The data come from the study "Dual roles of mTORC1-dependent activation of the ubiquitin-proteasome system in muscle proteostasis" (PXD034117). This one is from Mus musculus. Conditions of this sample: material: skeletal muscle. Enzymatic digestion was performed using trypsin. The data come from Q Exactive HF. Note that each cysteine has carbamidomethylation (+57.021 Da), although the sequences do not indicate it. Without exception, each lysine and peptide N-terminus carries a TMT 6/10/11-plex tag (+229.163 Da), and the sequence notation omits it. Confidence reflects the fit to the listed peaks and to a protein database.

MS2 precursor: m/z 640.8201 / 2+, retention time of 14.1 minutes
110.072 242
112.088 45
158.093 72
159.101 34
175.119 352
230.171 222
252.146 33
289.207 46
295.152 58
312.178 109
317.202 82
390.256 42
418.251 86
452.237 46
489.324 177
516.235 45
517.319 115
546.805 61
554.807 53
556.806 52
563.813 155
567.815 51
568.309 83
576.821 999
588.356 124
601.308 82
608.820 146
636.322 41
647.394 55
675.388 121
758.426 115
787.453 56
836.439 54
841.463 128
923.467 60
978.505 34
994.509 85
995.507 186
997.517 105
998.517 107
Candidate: STVASM(+15.99)M(+15.99)HR, 99%
Elemental formula: C48[13C]4H90N15[15N]O17S2
Calculated mass: 1279.6216 Da
Precursor error: +3.2 ppm
Backbone bonds with an ion: 7 of 8
Neutral mass: 1279.626 Da
Fragment annotation:
110.072,immonium H
112.088,immonium R-NH3
158.093,y1-NH3
175.119,y1
230.171,cleaved tag
289.207,a1
295.152,y2-NH3
312.178,y2
317.202,b1
390.256,a2
418.251,b2
489.324,a3
517.319,b3
588.356,b4
608.820,precursor-CH4SO++
647.394,a5
675.388,b5
758.426,b6-CH4SO